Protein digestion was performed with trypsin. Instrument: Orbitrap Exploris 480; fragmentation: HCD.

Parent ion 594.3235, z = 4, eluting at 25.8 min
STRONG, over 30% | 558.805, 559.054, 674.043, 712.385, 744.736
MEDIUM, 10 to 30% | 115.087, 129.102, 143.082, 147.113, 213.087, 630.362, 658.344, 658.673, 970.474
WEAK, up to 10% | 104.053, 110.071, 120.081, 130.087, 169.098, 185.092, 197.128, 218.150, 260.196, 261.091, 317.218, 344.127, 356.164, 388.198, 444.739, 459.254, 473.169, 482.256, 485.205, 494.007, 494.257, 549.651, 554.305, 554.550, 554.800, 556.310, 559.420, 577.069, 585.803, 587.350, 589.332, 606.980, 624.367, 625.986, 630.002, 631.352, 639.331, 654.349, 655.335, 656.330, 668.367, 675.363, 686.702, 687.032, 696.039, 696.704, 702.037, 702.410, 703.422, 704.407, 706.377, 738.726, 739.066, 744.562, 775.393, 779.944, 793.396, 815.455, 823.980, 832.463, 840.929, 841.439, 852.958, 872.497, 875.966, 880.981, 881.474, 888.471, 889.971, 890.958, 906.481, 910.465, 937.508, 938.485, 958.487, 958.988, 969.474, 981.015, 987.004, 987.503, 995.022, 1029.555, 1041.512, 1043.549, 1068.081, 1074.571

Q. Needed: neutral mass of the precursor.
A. Subtract 1.00728 from the m/z and multiply the result by 4: 2373.265 Da.

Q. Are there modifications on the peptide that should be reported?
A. None.

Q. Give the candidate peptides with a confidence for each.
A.
* AAPDMELAGIVRRPGSEAVHGIK [0.99]

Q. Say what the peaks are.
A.
104.053 → immonium M
110.071 → immonium H
115.087 → a2+
129.102 → y1-H2O+
130.087 → y1-NH3+
143.082 → b2+
147.113 → y1+
260.196 → y2+
317.218 → y3+
344.127 → int(PDM)
473.169 → int(PDME)
549.651 → y16+++
558.805 → y21++++
559.054 → y21++++ isotope
587.350 → y17+++
630.362 → y18+++
674.043 → y19+++
686.702 → b20+++
687.032 → b20+++ isotope
712.385 → y20+++
744.736 → y21+++
779.944 → y15-NH3++
815.455 → y16-NH3++
823.980 → y16++
969.474 → b10+
1068.081 → y20++